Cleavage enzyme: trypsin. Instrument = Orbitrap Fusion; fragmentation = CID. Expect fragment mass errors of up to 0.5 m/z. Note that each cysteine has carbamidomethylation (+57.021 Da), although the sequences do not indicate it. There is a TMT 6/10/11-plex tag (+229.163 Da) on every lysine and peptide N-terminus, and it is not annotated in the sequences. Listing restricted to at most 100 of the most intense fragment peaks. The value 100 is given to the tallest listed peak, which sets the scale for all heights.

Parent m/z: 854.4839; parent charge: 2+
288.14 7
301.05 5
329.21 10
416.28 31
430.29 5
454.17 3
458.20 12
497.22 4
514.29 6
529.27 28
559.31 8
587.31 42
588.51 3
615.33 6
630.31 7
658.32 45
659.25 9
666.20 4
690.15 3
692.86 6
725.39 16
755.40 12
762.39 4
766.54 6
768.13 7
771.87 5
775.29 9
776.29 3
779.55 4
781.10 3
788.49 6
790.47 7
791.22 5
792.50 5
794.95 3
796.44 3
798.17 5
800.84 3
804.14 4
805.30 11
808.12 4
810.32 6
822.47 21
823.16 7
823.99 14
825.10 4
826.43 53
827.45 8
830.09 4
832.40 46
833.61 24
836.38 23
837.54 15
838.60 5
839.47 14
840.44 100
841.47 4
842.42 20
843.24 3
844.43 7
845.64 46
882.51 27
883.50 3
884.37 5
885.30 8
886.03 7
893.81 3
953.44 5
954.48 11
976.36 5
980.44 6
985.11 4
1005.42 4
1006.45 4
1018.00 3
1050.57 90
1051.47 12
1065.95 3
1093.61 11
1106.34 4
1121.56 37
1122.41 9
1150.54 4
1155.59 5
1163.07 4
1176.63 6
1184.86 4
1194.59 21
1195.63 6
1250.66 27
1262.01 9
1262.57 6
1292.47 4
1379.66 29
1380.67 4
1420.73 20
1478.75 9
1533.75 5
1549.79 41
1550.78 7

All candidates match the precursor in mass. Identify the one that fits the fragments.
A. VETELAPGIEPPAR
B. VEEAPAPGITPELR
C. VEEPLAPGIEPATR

B
b and y ions matched to peaks: 9 for A, 21 for B and 9 for C.

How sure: 99%
Assignments: 288.14 (y2), 329.21 (b1), 430.29 (a2), 458.20 (b2), 497.22 (y4-17), 514.29 (y4), 559.31 (a3), 587.31 (b3), 588.51 (b3 13C), 615.33 (y5), 630.31 (a4), 658.32 (b4), 659.25 (b4 13C), 755.40 (b5), 826.43 (b6), 827.45 (b6 13C), 845.64 (p-18(2+)), 882.51 (y8), 883.50 (y8 13C), 953.44 (y9), 980.44 (b8), 1050.57 (y10), 1051.47 (y10 13C), 1093.61 (b9), 1121.56 (y11), 1122.41 (y11 13C), 1176.63 (b10-18), 1194.59 (b10), 1195.63 (b10 13C), 1250.66 (y12), 1379.66 (y13), 1380.67 (y13 13C), 1420.73 (b12), 1533.75 (b13)